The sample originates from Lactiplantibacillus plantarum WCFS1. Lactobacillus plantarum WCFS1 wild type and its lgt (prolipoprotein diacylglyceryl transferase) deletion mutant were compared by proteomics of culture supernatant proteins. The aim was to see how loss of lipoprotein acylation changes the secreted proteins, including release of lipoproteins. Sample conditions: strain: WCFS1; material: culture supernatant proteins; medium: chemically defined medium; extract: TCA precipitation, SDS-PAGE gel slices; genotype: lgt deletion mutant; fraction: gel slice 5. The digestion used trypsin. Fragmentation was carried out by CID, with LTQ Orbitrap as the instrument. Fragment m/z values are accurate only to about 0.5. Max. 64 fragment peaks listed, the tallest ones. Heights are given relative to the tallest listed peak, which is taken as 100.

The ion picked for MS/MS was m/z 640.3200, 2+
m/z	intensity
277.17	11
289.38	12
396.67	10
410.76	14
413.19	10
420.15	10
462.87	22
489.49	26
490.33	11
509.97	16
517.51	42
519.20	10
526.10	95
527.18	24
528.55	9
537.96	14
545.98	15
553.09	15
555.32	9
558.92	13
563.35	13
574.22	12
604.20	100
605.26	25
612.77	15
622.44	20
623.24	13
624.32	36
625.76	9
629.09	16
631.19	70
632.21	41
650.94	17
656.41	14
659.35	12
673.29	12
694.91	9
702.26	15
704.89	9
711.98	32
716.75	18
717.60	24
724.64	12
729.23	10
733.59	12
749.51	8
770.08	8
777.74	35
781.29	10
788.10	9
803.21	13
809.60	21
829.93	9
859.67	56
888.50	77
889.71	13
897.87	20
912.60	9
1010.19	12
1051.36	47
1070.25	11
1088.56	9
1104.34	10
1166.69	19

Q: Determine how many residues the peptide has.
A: Length: 11 residues.

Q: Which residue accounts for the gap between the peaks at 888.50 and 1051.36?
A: Taking the difference yields 162.86, in agreement with tyrosine (Y), residue mass 163.06.

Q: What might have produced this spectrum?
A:
- IDYGNLDSLNR	99%

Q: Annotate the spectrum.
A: 289.38 y2, 489.49 y4, 604.20 y5, 717.60 y6, 888.50 y8, 1051.36 y9, 1166.69 y10, 563.35 b5, 659.35 b6-NH3, 1088.56 b10-NH3, 631.19 precursor-H2O++, 490.33 y4 isotope, 605.26 y5 isotope

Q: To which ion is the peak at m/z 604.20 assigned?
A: That's y5 at m/z 604.20, in other words the last 5 residues (DSLNR), charge 1+.

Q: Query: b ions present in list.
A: b5.

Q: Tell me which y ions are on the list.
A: y2, y4, y5, y6, y8, y9 and y10.